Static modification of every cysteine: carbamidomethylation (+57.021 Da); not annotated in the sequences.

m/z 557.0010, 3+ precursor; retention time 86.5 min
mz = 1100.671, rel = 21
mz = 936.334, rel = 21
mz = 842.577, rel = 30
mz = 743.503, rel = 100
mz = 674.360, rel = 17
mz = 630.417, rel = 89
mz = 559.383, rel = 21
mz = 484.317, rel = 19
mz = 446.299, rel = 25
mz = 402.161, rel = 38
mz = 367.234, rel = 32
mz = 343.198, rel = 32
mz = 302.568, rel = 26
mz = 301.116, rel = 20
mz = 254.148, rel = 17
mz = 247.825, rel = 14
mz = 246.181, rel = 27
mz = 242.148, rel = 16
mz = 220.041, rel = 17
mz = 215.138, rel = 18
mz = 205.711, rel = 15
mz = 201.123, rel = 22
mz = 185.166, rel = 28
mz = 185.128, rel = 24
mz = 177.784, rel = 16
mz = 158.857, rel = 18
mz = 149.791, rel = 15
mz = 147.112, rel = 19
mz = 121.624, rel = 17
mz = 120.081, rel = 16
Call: GAITGQDLAVLALSIVK (confidence 99%)
PTMs: none | Formula: C75H133N19O23 | Calculated monoisotopic mass: 1667.9822 Da | Intensity explained: 61% | Cleavages seen: 9 of 16 | Taxon: Aspergillus brasiliensis | Residues the ladder does not order: G1-I3, G5-A9, S14-I15
Peak assignments:
147.112  y1
185.128  AI internal
201.123  LS internal
215.138  y4-NH3(2+)
242.148  b3
246.181  y2
301.116  GQD internal
343.198  b4
402.161  TGQD internal
446.299  y4
559.383  y5
630.417  y6
743.503  y7
842.577  y8

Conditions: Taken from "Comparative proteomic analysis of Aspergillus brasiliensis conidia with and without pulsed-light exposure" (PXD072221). The sample derives from Aspergillus brasiliensis CBS 101740. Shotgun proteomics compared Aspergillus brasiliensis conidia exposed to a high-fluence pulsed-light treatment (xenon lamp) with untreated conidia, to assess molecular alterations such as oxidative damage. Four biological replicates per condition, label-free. Protease used: trypsin. Data acquired on Q Exactive HF.